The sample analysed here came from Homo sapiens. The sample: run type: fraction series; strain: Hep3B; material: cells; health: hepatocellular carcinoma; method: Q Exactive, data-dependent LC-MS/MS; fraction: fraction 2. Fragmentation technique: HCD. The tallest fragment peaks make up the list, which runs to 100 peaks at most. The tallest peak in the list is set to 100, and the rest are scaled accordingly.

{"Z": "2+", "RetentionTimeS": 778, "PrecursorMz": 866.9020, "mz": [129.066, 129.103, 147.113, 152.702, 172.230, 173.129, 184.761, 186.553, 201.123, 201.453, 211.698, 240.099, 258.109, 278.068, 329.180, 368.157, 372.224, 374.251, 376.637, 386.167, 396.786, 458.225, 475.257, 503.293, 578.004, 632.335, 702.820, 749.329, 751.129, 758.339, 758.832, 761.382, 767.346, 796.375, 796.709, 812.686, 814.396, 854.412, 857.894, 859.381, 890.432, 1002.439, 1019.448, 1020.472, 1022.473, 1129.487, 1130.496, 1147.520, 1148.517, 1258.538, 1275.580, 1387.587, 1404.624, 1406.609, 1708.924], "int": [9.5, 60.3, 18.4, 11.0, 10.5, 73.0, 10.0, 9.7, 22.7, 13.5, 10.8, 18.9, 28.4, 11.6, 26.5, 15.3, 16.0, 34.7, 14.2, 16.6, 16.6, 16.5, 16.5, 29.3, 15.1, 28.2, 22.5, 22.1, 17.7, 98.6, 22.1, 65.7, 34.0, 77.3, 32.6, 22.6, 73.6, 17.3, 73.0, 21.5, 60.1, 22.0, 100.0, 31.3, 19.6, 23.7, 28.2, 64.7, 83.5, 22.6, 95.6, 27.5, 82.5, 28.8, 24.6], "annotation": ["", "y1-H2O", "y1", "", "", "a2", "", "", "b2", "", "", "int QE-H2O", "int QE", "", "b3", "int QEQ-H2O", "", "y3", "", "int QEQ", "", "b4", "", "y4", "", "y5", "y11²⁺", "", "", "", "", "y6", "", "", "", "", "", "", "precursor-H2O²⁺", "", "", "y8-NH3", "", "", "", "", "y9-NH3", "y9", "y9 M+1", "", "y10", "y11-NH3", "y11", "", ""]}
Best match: SLQEQQEEEEEARK [99%]
Formula: C69H113N21O31 | Theoretical neutral mass: 1731.7911 Da | Cleavages seen: 9 of 13 | Order taken from the database: S1-L2, Q6-E8, A12-R13